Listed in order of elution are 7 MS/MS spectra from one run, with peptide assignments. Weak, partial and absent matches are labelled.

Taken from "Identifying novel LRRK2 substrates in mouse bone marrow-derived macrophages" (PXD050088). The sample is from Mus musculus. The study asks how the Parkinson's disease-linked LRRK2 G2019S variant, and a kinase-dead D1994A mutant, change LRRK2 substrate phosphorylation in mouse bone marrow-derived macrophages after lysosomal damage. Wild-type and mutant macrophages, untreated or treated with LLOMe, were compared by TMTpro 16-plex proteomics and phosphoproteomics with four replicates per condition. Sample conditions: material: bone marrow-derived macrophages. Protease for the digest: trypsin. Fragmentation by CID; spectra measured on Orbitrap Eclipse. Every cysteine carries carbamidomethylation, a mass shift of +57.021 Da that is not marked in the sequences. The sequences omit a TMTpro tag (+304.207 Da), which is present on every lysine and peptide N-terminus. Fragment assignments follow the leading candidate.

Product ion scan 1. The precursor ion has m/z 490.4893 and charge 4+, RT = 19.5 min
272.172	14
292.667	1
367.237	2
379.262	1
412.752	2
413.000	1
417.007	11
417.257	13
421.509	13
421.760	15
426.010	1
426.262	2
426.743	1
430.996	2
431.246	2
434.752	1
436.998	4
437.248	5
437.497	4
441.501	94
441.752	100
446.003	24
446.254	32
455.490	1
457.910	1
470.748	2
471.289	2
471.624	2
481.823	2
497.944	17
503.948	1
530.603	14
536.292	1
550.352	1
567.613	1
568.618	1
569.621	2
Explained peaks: none made
Match: unknown

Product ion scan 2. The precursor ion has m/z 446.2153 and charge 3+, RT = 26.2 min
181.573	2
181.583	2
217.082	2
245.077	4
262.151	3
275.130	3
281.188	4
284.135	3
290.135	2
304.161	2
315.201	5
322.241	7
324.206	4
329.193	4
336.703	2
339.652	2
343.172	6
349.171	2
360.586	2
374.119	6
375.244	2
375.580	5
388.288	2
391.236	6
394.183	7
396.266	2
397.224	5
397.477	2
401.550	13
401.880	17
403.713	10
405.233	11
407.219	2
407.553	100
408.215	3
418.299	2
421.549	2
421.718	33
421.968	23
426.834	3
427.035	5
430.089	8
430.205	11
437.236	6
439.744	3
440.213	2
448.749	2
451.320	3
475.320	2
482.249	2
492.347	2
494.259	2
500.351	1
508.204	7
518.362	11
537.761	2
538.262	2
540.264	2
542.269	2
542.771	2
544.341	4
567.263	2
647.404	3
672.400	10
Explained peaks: none made
Match: no confident match

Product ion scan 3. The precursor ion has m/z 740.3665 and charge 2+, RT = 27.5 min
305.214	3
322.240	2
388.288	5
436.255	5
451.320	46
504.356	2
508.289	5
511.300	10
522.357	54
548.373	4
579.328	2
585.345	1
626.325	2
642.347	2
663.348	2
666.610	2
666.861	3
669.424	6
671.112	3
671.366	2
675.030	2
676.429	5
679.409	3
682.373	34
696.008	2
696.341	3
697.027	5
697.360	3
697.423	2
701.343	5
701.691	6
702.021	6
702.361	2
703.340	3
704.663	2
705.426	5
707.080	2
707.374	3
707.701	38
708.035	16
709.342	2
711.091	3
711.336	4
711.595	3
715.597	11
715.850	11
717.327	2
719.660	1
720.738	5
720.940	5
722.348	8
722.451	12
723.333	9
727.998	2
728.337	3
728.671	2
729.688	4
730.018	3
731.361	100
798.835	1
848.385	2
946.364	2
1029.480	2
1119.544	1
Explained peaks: none made
Match: no peptide assigned

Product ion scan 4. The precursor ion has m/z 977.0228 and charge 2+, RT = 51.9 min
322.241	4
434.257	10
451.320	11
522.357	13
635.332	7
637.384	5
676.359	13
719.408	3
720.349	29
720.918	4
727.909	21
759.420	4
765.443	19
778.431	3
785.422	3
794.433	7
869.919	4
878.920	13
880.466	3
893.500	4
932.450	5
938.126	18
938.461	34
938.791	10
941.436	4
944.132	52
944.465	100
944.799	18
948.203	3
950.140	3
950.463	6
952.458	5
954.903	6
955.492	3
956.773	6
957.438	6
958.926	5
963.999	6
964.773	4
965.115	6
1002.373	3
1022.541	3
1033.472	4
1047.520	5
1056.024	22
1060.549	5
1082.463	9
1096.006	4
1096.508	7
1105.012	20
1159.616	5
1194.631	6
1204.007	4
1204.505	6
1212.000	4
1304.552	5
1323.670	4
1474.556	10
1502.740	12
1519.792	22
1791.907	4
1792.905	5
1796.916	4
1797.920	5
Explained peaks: 1519.79 = y11, 1502.74 = b11, 451.32 = y1, 434.26 = b1, 794.43 = y4, 1194.63 = y8, 1060.55 = b7, 1159.62 = b8, 759.42 = b4, 1323.67 = y9, 893.50 = y5, 1022.54 = y6
Match: EPVETAEVNNDK - probable, 90%

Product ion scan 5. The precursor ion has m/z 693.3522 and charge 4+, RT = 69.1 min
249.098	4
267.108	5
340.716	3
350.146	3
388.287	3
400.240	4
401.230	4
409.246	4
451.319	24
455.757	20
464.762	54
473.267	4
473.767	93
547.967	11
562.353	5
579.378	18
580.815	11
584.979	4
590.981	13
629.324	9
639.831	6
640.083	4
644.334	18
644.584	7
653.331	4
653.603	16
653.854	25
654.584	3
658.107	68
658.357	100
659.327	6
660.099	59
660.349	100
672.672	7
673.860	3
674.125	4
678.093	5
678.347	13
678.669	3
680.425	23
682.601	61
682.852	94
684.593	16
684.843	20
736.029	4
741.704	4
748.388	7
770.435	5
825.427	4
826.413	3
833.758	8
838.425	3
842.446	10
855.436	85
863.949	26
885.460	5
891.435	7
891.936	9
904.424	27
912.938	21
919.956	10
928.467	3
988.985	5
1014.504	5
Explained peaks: none made
Match: not identified

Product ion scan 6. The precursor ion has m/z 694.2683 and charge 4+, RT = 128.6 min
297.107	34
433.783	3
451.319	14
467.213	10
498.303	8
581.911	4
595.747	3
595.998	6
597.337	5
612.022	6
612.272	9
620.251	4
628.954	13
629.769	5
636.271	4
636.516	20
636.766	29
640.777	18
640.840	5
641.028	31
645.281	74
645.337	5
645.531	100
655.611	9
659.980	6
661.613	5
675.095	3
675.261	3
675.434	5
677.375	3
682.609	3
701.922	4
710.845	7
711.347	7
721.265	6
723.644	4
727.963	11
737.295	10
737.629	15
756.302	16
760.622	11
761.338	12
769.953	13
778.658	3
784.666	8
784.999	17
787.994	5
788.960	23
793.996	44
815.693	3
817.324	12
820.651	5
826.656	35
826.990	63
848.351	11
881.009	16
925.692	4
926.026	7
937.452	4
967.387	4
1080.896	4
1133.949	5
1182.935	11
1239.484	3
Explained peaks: none made
Match: no reliable match

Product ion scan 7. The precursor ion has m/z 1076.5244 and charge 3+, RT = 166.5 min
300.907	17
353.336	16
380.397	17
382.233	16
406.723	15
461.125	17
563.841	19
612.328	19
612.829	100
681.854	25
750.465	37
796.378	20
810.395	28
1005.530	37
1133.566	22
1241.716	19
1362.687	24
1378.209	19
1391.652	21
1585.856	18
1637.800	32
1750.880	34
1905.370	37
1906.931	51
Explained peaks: none made
Match: unassigned